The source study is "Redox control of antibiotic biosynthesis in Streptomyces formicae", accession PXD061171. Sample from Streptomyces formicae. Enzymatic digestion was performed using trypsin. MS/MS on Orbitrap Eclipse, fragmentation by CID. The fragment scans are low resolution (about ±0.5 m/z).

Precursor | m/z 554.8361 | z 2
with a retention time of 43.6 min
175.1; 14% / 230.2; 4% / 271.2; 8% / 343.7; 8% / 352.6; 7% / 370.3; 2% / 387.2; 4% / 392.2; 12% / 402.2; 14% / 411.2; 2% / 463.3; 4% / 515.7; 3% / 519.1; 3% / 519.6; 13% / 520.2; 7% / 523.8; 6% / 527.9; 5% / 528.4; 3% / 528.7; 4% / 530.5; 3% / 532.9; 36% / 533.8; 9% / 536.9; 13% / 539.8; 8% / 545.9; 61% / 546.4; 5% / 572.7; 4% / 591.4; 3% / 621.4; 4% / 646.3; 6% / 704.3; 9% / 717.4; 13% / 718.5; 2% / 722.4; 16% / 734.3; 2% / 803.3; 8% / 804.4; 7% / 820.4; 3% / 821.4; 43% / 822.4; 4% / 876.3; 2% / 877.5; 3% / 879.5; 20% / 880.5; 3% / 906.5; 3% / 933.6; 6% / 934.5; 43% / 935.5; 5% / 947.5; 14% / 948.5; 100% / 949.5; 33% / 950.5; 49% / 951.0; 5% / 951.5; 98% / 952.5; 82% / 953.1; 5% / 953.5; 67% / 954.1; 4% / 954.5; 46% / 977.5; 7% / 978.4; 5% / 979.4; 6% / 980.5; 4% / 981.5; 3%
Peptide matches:
  (tmtpro)-SAGTTVIR, 99%
Modifications: a TMTpro tag on the N-terminus; Chemical formula: C41[13C]7H86N12[15N]2O15; Mass error: +0.3 ppm; Matched intensity: 26%; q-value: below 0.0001; Organism: Streptomyces formicae; Order taken from the database: none
Identified fragments:
ion	m/z
precursor-H2O^2	545.9
b6	821.4
b7	934.5
b5	722.4
y1	175.1
y7	717.4
b1	392.2
b5-H2O	704.3
y2-NH3	271.2
b3	520.2
y6	646.3
b7 M+1	935.5
b2	463.3
y3	387.2
b4	621.4
b6 M+1	822.4
a7	906.5
y7 M+1	718.5